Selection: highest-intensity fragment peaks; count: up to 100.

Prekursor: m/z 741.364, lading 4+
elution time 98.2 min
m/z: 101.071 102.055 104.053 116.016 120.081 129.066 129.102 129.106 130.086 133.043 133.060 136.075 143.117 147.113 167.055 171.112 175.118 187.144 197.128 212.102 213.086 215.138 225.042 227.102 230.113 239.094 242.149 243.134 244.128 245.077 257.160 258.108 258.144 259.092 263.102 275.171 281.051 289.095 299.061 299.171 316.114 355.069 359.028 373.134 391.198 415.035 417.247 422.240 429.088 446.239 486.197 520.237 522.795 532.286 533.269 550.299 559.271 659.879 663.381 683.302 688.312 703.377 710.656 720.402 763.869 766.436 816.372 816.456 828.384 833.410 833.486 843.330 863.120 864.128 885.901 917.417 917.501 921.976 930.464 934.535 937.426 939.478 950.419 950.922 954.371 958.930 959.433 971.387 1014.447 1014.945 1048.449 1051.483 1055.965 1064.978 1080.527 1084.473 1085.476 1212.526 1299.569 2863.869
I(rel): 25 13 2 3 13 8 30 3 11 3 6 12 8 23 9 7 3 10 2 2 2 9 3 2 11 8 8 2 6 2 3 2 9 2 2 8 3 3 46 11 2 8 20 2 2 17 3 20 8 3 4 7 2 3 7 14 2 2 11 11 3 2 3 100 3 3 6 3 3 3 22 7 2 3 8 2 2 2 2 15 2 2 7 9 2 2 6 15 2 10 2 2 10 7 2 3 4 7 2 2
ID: KDFEYC[Carbamidomethyl]QLQSKVEDEQTLGLQFQK with an M+1 precursor - 90%
Modified residues: carbamidomethylation on C6
Calculated mass: 2960.4226 Da
Cleavages seen: 21 of 23
Fragment annotation: Q immonium = 101.071 | E immonium = 102.055 | F immonium = 120.081 | y1-H2O+ = 129.102 | y1-NH3+ = 130.086 | C(cam) immonium = 133.043 | Y immonium = 136.075 | int LG-CO = 143.117 | y1+ = 147.113 | int LG = 171.112 | int TL-CO = 187.144 | int TL-H2O = 197.128 | int QT-H2O = 212.102 | int TL = 215.138 | b2-NH3+ = 227.102 | int QT = 230.113 | int QL = 242.149 | b2+ = 244.128 | int ED = 245.077 | y2-H2O+ = 257.160 | int EQ = 258.108 | y2-NH3+ = 258.144 | int DF = 263.102 | y2+ = 275.171 | int C[Carbamidomethyl]Q = 289.095 | int GLQ = 299.171 | int DEQ = 373.134 | b3+ = 391.198 | y7++ = 417.247 | y3+ = 422.240 | int GLQF = 446.239 | b7++ = 486.197 | b4+ = 520.237 | y9-H2O++ = 522.795 | y4-H2O+ = 532.286 | y4-NH3+ = 533.269 | y4+ = 550.299 | y5+ = 663.381 | b5+ = 683.302 | y6-NH3+ = 703.377 | y6+ = 720.402 | b12++ = 763.869 | y7-NH3+ = 816.456 | b13++ = 828.384 | y7+ = 833.486 | b6+ = 843.330 | b14++ = 885.901 | y8-NH3+ = 917.501 | y16-H2O++ = 930.464 | y8+ = 934.535 | y16++ = 939.478 | b15++ = 950.419 | b15++ iso1 = 950.922 | b7-NH3+ = 954.371 | b7+ = 971.387 | b16++ = 1014.447 | b16++ iso1 = 1014.945 | b17-H2O++ = 1055.965 | b17++ = 1064.978 | b8+ = 1084.473 | b8+ iso1 = 1085.476 | b9+ = 1212.526 | b10+ = 1299.569

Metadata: Sample source (organism): Homo sapiens. Recorded for this sample: method: strong cation exchange fractionation; extract: strong cation exchange peptide fraction; fraction: SCX fraction 2. Digestion: trypsin. How were the ions fragmented? By HCD.